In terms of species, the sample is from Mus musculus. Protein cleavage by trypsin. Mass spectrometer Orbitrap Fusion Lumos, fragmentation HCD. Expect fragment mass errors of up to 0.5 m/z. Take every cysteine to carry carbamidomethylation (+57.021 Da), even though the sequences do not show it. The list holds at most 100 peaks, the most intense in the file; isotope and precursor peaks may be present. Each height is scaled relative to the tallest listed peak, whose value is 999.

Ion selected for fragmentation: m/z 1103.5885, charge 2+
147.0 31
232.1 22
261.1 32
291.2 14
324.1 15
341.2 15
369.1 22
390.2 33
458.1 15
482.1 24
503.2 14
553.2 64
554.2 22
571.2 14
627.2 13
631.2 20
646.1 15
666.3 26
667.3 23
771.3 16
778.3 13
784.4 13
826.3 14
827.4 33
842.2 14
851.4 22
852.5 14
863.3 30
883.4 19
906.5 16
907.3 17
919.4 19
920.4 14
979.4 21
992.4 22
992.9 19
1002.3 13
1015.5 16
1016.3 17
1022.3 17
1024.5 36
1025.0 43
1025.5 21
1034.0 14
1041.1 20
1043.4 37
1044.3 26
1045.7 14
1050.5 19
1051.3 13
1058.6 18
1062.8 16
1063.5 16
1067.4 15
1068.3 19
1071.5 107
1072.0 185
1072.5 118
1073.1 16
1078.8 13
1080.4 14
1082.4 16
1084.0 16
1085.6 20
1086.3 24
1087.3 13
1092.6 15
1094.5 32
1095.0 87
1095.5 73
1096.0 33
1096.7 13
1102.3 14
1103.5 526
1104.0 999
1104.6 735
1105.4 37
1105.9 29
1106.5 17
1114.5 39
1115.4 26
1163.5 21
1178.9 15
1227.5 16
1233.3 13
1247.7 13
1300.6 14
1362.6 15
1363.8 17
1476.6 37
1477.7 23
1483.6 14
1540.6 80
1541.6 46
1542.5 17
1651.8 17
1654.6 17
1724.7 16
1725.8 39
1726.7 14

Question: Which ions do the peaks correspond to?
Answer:
147.0	y1
261.1	y3
390.2	y4
503.2	y5
631.2	y6
778.3	y7
906.5	y8
1043.4	y9
1114.5	y10
1227.5	y11
1483.6	y13
1540.6	y14
827.4	y15^2
1724.7	y16
919.4	y17^2
1024.5	y19^2
369.1	b4
553.2	b6
666.3	b7
851.4	b9
979.4	b10
1092.6	b11
1163.5	b12
1300.6	b13
341.2	a4
1095.0	parent-18^2
1095.5	parent-17^2
554.2	b6 iso1
852.5	b9 iso1
1044.3	y9 iso1
1115.4	y10 iso1
1541.6	y14 iso1

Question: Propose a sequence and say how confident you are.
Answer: ASPLLAIGQQLAHQM[Oxidation]QLEGGK
Estimated confidence: firm, 99%

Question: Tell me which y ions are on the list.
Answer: y1, y3, y4, y5, y6, y7, y8, y9, y10, y11, y13, y14, y15, y16, y17 and y19.

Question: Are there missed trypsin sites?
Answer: No missed cleavages.